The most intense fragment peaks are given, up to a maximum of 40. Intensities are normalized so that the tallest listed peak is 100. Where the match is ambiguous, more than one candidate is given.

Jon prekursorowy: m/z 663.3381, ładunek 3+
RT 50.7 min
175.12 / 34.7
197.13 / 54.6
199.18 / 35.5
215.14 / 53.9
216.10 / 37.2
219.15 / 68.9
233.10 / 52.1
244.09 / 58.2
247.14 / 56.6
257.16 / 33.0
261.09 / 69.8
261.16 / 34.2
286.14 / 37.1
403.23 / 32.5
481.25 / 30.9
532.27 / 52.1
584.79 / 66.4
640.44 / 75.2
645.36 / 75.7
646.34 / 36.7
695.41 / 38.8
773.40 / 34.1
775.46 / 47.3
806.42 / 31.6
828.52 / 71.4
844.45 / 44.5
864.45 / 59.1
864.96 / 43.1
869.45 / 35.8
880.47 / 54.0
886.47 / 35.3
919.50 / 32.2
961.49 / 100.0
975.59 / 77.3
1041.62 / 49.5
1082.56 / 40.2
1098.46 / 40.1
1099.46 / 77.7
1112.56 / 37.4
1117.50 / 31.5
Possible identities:
* MEIDLKD(cam)LEAQIEAANK, 0.15
* MEID(cam)LKDLEAQIEAANK, 0.10
* MEIDLKDLE(cam)AQIEAANK, 0.10
Neutral mass: 1986.992 Da
Fragment matches (best match):
m/z 233.10: a(2)
m/z 261.09: b(2)
m/z 261.16: y(2)
m/z 403.23: y(4)
m/z 532.27: y(5)
m/z 645.36: y(6)
m/z 844.45: y(8)

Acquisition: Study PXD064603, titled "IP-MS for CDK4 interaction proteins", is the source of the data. Origin (species): Homo sapiens. The sample: strain: HEK-293T; material: cells; genotype: Flag empty vector; treatment: anti-Flag immunoprecipitation; time: 48 h after transfection; extract: Flag M2-agarose pull-down, SDS-PAGE. The proteins were cleaved with trypsin. MS instrument: Orbitrap Fusion Lumos | fragmentation: HCD.